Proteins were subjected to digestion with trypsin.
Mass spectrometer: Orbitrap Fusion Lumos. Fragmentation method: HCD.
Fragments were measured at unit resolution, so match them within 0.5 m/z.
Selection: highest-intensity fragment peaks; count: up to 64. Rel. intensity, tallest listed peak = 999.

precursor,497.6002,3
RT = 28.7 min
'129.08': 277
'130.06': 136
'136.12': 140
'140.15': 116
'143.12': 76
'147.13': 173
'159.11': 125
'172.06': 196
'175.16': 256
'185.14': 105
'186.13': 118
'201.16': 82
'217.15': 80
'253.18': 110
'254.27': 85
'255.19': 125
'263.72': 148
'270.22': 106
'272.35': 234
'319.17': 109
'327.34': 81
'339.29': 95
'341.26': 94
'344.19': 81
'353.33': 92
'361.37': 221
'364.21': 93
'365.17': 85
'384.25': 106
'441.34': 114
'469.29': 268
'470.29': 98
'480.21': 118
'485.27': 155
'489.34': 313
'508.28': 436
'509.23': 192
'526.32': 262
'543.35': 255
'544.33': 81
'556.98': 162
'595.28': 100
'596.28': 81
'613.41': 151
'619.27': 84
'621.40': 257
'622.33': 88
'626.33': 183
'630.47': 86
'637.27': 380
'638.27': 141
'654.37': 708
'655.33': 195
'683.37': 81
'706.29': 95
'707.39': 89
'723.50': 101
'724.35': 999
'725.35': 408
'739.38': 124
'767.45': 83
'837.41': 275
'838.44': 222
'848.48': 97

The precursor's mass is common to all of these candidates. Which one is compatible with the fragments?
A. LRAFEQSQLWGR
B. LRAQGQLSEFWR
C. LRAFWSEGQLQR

Candidate B.

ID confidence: secure, 99%
Fragment annotation: y5 724.35, b6 654.37, y3 508.28, y5 isotope 725.35, y4 637.27, y6 837.41, b4 469.29, b5 526.32, y1 175.16, b6 isotope 655.33, y3 isotope 509.23, b5^2+ 263.72, y4 isotope 638.27, W immonium 159.11, a4 441.34, b2-NH3 253.18, b2 270.22, b7^2+ 384.25, b4 isotope 470.29, y5-H2O 706.29, b3 341.26, y4-H2O 619.27, b7 767.45, y2-NH3 344.19